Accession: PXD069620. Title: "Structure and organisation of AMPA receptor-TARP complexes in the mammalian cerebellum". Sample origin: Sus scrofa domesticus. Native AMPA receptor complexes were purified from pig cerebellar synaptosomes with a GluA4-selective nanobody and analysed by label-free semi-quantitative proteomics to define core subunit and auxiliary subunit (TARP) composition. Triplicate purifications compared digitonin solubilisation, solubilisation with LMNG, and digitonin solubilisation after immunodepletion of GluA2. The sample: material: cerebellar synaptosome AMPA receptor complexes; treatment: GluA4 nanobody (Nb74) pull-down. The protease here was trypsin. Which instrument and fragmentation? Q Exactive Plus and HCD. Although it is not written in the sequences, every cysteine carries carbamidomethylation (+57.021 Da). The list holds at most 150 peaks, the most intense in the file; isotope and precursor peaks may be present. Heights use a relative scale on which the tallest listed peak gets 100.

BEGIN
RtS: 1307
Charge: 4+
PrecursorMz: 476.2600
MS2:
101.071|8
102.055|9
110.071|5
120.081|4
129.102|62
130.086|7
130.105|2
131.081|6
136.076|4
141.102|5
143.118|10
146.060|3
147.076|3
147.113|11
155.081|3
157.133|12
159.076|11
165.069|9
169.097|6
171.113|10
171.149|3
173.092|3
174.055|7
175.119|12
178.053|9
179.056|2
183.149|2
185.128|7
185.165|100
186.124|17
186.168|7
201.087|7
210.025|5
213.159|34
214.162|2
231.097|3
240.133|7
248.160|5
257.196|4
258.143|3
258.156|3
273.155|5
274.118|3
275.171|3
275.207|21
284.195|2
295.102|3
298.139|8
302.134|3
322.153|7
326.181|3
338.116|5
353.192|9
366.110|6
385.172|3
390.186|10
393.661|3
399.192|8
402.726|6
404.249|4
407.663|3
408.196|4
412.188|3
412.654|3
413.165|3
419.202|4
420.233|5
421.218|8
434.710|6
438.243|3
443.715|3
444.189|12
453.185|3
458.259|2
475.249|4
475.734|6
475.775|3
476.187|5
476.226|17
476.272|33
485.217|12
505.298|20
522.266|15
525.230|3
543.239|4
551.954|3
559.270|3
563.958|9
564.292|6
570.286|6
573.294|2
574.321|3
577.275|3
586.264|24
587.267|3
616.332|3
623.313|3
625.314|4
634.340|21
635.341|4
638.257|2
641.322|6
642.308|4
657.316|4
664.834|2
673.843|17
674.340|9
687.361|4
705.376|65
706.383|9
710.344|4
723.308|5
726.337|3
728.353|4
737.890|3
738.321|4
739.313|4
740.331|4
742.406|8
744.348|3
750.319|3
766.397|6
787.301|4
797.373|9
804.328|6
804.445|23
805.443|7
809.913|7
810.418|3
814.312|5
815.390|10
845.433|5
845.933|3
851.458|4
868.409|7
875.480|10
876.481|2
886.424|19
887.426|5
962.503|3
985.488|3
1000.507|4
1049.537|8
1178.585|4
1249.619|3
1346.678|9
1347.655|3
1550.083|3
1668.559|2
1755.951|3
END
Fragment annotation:
* 147.113 = y1
* 275.207 = y2
* 404.249 = y3
* 505.298 = y4
* 634.340 = y5
* 705.376 = y6
* 353.192 = y6 2+
* 804.445 = y7
* 402.726 = y7 2+
* 875.480 = y8
* 438.243 = y8 2+
* 962.503 = y9
* 1049.537 = y10
* 1178.585 = y11
* 1249.619 = y12
* 625.314 = y12 2+
* 1346.678 = y13
* 673.843 = y13 2+
* 737.890 = y14 2+
* 766.397 = y15 2+
* 809.913 = y16 2+
* 845.433 = y17 2+
* 563.958 = y17 3+
* 213.159 = b2
* 284.195 = b3
* 129.102 = y1-H2O
* 130.086 = y1-NH3
* 257.196 = y2-H2O
* 616.332 = y5-H2O
* 687.361 = y6-H2O
* 664.834 = y13-H2O 2+
* 185.165 = a2
* 131.081 = internal-AS-CO
* 141.102 = internal-PA-CO
* 143.118 = internal-AV-CO
* 157.133 = internal-LA-CO
* 159.076 = internal-AS
* 169.097 = internal-PA
* 171.113 = internal-AV
* 173.092 = internal-AE-CO
* 185.128 = internal-LA
* 186.124 = internal-GK
* 201.087 = internal-AE
* 231.097 = internal-ET
* 240.133 = internal-EK-H2O
* 258.143 = internal-EK
* 273.155 = internal-SGK
* 298.139 = internal-PAE
* 302.134 = internal-AET
* 385.172 = internal-PAES
* 543.239 = internal-PAESSA
* 102.055 = Imm-E
* 130.105 = y1-H2O iso1
* 186.168 = a2 iso1
* 214.162 = b2 iso1
* 564.292 = y17 3+ iso1
* 635.341 = y5 iso1
* 674.340 = y13 2+ iso1
* 706.383 = y6 iso1
* 805.443 = y7 iso1
* 810.418 = y16 2+ iso1
* 845.933 = y17 2+ iso1
* 876.481 = y8 iso1
Shortlist:
1. VLASGKPAESSAVAETEKK | 99%
Molecular formula: C81H140N22O30
Explained intensity: 59%
Bond coverage: 17 of 18
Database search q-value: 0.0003
Source protein: NADH dehydrogenase [ubiquinone] 1 alpha subcomplex subunit 7 (NDUFA7, A0A8W4F7N8)
Organism: Sus scrofa
Measured neutral mass: 1901.011 Da
Residues the ladder does not order: V1-L2